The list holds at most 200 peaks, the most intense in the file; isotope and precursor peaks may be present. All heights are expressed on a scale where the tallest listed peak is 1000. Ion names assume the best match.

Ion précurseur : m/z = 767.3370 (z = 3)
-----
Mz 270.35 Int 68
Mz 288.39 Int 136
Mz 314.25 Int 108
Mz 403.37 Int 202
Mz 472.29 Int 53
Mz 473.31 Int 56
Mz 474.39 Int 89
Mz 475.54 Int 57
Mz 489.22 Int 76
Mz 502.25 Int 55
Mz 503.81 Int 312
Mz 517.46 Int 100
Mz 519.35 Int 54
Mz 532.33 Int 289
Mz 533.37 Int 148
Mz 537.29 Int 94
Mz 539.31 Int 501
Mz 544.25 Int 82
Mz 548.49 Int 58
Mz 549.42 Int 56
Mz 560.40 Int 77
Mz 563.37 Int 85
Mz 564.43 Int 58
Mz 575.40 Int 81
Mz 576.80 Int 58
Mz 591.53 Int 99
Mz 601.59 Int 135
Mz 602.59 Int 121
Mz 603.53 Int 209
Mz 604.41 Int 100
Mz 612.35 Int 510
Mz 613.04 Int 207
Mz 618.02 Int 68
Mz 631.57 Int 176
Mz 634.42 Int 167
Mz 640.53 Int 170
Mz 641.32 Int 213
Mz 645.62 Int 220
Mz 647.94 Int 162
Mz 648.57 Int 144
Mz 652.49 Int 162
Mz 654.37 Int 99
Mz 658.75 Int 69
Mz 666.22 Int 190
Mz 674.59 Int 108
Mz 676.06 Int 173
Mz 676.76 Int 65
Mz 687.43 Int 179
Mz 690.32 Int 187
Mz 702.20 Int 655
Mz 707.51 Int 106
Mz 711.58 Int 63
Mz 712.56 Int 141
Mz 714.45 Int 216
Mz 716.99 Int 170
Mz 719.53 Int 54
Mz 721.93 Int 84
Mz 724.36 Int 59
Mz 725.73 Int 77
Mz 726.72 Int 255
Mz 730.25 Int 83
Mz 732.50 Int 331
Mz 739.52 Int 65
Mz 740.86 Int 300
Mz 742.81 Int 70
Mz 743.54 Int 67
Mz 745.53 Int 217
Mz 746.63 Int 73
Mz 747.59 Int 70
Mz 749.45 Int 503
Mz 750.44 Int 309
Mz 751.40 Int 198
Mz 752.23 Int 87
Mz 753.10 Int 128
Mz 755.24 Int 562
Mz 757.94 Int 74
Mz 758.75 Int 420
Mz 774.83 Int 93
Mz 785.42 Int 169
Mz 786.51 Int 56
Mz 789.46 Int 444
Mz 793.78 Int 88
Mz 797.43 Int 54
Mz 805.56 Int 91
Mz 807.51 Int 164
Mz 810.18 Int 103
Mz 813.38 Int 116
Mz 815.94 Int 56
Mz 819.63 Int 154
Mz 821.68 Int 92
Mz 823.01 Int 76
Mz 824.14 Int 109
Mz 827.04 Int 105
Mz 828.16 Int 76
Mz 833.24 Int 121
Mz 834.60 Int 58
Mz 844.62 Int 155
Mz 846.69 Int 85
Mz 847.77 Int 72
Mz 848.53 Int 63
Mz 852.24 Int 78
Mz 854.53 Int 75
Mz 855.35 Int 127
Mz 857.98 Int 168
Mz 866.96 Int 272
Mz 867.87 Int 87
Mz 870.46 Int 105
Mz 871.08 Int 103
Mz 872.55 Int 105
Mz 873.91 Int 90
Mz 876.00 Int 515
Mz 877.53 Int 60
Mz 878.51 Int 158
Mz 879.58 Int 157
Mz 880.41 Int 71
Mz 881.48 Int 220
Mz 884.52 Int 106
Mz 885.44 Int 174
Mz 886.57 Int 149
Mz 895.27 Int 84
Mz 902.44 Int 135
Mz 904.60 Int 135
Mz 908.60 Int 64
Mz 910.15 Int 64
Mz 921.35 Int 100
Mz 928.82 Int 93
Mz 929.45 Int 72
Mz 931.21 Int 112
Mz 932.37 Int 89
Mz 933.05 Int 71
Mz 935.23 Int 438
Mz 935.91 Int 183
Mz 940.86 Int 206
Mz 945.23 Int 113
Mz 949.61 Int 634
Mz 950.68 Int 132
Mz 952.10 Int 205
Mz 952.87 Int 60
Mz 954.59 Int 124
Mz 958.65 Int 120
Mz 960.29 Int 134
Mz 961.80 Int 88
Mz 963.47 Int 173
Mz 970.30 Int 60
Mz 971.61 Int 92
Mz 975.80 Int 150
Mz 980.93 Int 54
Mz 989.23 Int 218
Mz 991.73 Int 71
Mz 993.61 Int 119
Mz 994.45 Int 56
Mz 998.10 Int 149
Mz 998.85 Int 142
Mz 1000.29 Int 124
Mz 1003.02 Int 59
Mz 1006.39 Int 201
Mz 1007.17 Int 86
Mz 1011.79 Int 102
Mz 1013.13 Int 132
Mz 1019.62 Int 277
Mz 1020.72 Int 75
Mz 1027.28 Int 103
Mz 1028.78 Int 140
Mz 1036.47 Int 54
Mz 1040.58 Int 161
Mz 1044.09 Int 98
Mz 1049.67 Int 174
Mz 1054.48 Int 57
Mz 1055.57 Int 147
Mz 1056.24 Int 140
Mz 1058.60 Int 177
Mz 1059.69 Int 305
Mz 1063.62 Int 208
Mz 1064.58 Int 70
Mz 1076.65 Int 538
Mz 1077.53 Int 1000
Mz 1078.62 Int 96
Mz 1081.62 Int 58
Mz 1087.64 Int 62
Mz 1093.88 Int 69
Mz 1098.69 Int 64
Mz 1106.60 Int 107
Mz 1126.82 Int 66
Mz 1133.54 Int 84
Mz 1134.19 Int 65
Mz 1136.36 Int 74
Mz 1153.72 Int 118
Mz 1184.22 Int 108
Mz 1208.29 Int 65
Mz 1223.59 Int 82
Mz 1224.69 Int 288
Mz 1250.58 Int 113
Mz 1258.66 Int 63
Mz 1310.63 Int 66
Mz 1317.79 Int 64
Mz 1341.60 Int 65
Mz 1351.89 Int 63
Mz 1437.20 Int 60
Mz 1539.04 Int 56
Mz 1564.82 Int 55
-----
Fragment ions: 270.35 y2-H2O, 288.39 y2, 403.37 y3, 503.81 b8(2+), 532.33 y4, 612.35 y11(2+), 634.42 b5, 645.62 y5, 647.94 y12(2+), 732.50 y6, 789.46 y7, 884.52 y16(2+), 904.60 y8, 949.61 b7 or b17(2+), 998.10 y18(2+) or b18-H2O(2+), 1019.62 y9, 1020.72 y9 M+1, 1063.62 b19(2+), 1076.65 y10, 1077.53 b9, 1078.62 b9 M+1, 1223.59 y11, 1224.69 b10, 1351.89 y13
First choice: MC[+71.0371]INTEWGAFGDDGSLEDIR
Conf.: likely, 70%

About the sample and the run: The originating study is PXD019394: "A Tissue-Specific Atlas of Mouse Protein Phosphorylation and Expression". Sample from Mus musculus. Tissue protein extracts separated by SDS-PAGE (65 µg), gel slices digested in-gel with trypsin; phosphopeptides enriched by SCX fractionation and IMAC; LC-MS/MS on LTQ-Velos-Orbitrap. Proteins were proteolysed with trypsin. Frag. method: CID. The fragment scans are low resolution (about ±0.5 m/z).